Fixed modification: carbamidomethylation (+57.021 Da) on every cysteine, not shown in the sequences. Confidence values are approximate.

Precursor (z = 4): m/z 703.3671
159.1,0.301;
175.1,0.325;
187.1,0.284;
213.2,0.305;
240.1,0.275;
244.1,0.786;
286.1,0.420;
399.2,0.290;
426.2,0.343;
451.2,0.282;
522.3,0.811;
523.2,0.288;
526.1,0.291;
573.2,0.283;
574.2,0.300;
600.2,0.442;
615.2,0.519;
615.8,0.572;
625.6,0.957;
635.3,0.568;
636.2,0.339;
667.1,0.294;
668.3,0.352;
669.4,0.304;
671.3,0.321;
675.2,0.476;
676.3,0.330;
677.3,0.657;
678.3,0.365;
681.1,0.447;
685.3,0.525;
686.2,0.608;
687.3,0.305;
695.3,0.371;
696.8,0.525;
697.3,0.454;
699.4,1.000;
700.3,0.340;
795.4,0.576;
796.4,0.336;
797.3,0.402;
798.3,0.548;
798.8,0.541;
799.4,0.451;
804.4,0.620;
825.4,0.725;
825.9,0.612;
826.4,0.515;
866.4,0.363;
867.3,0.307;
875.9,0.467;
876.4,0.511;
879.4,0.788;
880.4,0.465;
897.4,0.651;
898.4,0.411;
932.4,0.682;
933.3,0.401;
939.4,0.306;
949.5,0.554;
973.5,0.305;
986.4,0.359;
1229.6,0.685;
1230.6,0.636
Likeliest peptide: VPIM(ox)ELPTYTGSIYPTVKPYHYPK (prob. 90%)
Mods: oxidation on M4; Elemental formula: C134H200N28O36S; Calculated monoisotopic mass: 2809.4401 Da; Mass error: -0.3 ppm; Intensity explained: 27%; Protein's organism: Homo sapiens
Interpreted peaks: 244.1 is y2 | 526.1 is y4-H2O or y13-NH3(3+) | 797.3 is y13(2+) | 804.4 is y6 | 825.4 is y14(2+) | 876.4 is y15(2+) | 879.4 is b8-H2O | 880.4 is b8-H2O iso1 | 897.4 is b8 | 898.4 is b8 iso1 | 932.4 is y7 | 933.3 is y7 iso1 | 1229.6 is y10 | 1230.6 is y10 iso1

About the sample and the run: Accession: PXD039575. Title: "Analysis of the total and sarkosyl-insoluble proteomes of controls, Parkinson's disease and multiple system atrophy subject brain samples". Sampled organism(s): Homo sapiens. Experimental condition: material: post-mortem brain tissue. Proteins were subjected to digestion with trypsin. Acquisition details: instrument Orbitrap Fusion Lumos, fragmentation HCD. MS2 resolution: low (0.5 m/z tolerance).